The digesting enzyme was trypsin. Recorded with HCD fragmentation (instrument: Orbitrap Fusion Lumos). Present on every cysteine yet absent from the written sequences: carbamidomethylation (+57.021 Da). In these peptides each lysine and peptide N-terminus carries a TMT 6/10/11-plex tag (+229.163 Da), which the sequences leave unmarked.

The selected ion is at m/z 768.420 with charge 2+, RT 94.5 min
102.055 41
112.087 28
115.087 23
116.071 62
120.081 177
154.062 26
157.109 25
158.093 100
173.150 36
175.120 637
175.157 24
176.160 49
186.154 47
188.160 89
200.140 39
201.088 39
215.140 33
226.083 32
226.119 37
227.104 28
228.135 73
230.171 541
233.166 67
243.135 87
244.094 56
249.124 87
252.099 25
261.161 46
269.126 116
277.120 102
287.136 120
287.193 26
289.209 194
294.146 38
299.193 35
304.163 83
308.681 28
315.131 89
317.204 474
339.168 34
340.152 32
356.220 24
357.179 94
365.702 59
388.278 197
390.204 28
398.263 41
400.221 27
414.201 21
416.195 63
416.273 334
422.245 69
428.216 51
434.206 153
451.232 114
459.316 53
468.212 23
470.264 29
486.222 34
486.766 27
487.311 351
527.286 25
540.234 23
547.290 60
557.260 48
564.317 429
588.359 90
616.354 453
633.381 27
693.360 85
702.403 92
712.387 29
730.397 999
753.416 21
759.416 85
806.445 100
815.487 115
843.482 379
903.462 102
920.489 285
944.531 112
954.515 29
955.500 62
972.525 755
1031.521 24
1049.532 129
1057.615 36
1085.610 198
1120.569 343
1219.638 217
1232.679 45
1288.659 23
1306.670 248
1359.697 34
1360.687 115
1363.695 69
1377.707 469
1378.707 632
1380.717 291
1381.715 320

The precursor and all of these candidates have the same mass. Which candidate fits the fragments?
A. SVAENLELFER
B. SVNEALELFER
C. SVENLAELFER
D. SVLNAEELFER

A, i.e. SVAENLELFER. The matched b and y ions number 19 for A, 15 for B, 13 for C and 13 for D.

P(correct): 0.99
Fragment assignments:
E immonium 102.055
R-NH3 immonium 112.087
F immonium 120.081
y1-H2O 157.109
y1-NH3 158.093
y1 175.120
NL-CO internal 200.140
AE internal 201.088
LE-CO internal 215.140
EN-H2O internal 226.083
NL internal 228.135
cleaved tag 230.171
LF-CO internal 233.166
LE internal 243.135
EN internal 244.094
FE-CO internal 249.124
LF internal 261.161
FE internal 277.120
y2-NH3 287.136
a1 289.209
y2 304.163
AEN internal 315.131
b1 317.204
ENL-H2O internal 339.168
LEL internal 356.220
ENL internal 357.179
a2 388.278
ELF internal 390.204
b2-H2O 398.263
VAEN internal 414.201
b2 416.273
AENL internal 428.216
y3-NH3 434.206
y3 451.232
a3 459.316
NLEL internal 470.264
ENLE internal 486.222
b3 487.311
y4-NH3 547.290
y4 564.317
a4 588.359
b4 616.354
y5 693.360
a5 702.403
b5-H2O 712.387
b5 730.397
p-H2O 2+ 759.416
y6 806.445
a6 815.487
b6 843.482
y7-NH3 903.462
y7 920.489
a7 944.531
b7-H2O 954.515
b7-NH3 955.500
b7 972.525
y8-H2O 1031.521
y8 1049.532
a8 1057.615
b8 1085.610
y9 1120.569
y10 1219.638
b9 1232.679